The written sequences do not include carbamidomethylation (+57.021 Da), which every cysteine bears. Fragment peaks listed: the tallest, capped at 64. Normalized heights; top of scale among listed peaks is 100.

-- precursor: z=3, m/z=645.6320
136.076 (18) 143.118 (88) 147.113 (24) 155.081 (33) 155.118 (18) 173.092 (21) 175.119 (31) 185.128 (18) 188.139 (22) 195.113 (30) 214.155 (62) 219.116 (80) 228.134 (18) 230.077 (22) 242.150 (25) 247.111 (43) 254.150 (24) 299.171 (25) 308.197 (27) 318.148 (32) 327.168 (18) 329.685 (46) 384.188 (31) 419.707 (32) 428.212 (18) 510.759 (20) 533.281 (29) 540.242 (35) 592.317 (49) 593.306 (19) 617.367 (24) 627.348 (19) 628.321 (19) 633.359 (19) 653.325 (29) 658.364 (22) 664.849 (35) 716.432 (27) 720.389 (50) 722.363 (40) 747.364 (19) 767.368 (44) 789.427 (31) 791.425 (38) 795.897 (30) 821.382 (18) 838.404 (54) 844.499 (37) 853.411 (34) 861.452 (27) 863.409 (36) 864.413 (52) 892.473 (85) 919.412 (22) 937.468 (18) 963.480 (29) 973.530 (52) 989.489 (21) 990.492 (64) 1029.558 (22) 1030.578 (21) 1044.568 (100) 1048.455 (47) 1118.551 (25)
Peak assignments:
- y1, 175.12
- y5, 658.36
- y5++, 329.69
- y12++, 664.85
- y13++, 722.36
- y14++, 795.90
- y15++, 853.41
- b2, 230.08
Suggested sequence: NDDFDGAADKLDPETRR
Conf.: 90%
Mods: none | Monoisotopic mass: 1933.8766 Da | Matched intensity: 12% | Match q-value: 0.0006 | Measured neutral mass: 1933.874 Da | Order taken from the database: N1-D2, G6-D12, P13-R16

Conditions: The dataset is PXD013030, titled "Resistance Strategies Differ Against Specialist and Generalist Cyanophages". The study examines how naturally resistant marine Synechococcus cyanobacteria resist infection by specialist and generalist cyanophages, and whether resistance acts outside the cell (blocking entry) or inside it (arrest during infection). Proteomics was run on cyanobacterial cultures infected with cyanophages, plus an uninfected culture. Conditions of this sample: organism: Synechococcus; treatment: cyanophage infection. Protein cleavage by trypsin. Precursors were fragmented using HCD; instrument: Q Exactive.